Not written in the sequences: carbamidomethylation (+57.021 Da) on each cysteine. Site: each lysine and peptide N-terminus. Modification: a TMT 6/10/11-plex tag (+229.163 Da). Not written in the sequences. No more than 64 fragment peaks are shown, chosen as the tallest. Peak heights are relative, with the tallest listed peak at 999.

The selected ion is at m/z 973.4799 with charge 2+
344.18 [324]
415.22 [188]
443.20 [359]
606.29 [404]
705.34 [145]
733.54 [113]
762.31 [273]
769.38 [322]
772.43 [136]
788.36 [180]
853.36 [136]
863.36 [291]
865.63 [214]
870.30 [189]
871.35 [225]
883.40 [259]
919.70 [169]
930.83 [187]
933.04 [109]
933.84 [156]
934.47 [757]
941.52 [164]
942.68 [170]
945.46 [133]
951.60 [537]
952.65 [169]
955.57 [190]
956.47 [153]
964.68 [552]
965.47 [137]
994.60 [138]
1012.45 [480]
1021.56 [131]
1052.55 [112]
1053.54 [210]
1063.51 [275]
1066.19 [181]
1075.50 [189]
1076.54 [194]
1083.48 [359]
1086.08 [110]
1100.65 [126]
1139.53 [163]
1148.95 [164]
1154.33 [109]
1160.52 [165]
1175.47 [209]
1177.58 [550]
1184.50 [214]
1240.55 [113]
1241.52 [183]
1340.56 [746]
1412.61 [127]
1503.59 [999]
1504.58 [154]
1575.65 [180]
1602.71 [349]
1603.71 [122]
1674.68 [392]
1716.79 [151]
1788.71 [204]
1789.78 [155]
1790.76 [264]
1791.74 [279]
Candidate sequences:
- NVYYNEATGGNYVPR: almost certain, 99%
Modified residues: only the fixed ones
Molecular formula: C84[13C]4H129N22[15N]O27
Calculated monoisotopic mass: 1944.9533 Da
Precursor error: -4.1 ppm
Protein's organism: Homo sapiens
Observed mass: 1944.945 Da
Cleavage: one end was not made by the enzyme
Order taken from the database: G10-N11, P14-R15
Fragment annotation: 344.18 -> b1+, 415.22 -> a2+, 443.20 -> b2+, 606.29 -> b3+, 705.34 -> y6+, 762.31 -> y7+, 769.38 -> b4+, 863.36 -> y8+, 883.40 -> b5+, 934.47 -> y9+, 964.68 -> prec-H2O++, 1012.45 -> b6+, 1063.51 -> y10+, 1083.48 -> b7+, 1160.52 -> y11-NH3+, 1177.58 -> y11+, 1184.50 -> b8+, 1241.52 -> b9+, 1340.56 -> y12+, 1412.61 -> b11+, 1503.59 -> y13+, 1504.58 -> y13+ iso1, 1575.65 -> b12+, 1602.71 -> y14+, 1603.71 -> y14+ iso1, 1674.68 -> b13+

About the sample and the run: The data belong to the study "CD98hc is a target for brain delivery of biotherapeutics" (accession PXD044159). The sample comes from Homo sapiens. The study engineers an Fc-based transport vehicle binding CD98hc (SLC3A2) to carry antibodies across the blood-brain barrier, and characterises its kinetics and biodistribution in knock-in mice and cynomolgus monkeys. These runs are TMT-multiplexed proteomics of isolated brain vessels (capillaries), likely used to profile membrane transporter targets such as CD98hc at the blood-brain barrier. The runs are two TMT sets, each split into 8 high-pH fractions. Peptides were generated by digestion with trypsin. Instrument: Orbitrap Fusion (fragmentation by CID). Low-resolution MS/MS; allow 0.5 m/z on fragment masses.